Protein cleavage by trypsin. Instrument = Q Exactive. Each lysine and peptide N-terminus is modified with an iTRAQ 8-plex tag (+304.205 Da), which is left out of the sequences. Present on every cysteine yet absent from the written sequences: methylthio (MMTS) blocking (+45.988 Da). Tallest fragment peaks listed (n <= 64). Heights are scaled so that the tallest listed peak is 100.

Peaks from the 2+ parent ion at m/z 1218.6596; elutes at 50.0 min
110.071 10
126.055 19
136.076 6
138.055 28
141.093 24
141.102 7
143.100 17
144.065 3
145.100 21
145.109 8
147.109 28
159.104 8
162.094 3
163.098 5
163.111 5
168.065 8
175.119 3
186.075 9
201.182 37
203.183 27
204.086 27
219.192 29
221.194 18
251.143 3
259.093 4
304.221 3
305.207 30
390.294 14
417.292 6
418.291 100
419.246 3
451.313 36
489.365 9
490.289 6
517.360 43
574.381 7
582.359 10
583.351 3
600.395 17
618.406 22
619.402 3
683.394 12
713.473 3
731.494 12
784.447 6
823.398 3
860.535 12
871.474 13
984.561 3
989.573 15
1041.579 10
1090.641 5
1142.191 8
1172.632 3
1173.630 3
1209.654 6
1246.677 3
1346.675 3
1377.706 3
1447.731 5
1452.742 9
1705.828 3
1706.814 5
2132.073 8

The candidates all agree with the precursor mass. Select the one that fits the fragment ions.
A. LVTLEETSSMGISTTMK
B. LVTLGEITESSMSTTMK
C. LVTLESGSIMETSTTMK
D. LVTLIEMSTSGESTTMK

Choose A, LVTLEETSSMGISTTMK. Match counts for b and y ions: 19 for A, 10 for B, 11 for C and 10 for D.

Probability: 85%
Other contenders: LVTLEESSTMGISTTMK - 15%
Annotated peaks (top candidate): 451.313 = y(1); 582.359 = y(2); 683.394 = y(3); 784.447 = y(4); 871.474 = y(5); 984.561 = y(6); 1041.579 = y(7); 1172.632 = y(8); 1346.675 = y(10); 1447.731 = y(11); 1705.828 = y(13); 418.291 = b(1); 517.360 = b(2); 618.406 = b(3); 731.494 = b(4); 860.535 = b(5); 989.573 = b(6); 1090.641 = b(7); 1452.742 = b(11); 600.395 = b(3)-H2O; 713.473 = b(4)-H2O; 1246.677 = b(9)-H2O; 1377.706 = b(10)-H2O; 390.294 = a(1); 489.365 = a(2); 1209.654 = p-H2O++; 305.207 = tag ion; 1173.630 = y(8) 13C